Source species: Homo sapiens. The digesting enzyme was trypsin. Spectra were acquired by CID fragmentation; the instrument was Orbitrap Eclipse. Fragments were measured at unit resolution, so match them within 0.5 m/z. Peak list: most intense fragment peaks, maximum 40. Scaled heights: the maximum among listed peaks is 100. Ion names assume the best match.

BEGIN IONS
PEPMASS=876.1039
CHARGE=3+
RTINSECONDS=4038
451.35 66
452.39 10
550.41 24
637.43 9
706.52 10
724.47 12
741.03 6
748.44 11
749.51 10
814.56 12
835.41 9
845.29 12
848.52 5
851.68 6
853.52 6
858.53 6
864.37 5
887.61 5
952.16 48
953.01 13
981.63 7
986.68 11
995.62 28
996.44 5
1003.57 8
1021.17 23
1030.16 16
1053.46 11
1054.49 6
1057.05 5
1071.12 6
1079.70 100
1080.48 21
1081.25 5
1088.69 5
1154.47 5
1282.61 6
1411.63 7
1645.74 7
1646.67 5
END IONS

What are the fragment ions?
451.35 -> y(1), 550.41 -> y(2), 637.43 -> y(3), 724.47 -> y(4), 853.52 -> y(5), 981.63 -> y(6), 835.41 -> b(4), 1053.46 -> b(6), 1154.47 -> b(7), 1282.61 -> b(8), 1411.63 -> b(9), 706.52 -> b(9)²⁺, 1645.74 -> b(11), 952.16 -> b(13)²⁺, 995.62 -> b(14)²⁺, 1088.69 -> b(16)²⁺, 741.03 -> b(10)-H2O²⁺, 814.56 -> b(11)-H2O²⁺, 986.68 -> b(14)-H2O²⁺, 1030.16 -> b(15)-H2O²⁺, 1079.70 -> b(16)-H2O²⁺, 452.39 -> y(1) M+1, 1054.49 -> b(6) M+1, 1646.67 -> b(11) M+1

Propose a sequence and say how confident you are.
[TMTpro]-SEWQSMTQESFQESSVK[TMTpro] (0.99)

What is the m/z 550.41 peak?
m/z 550.41 is y(2): the last 2 residues (VK), charge 1+.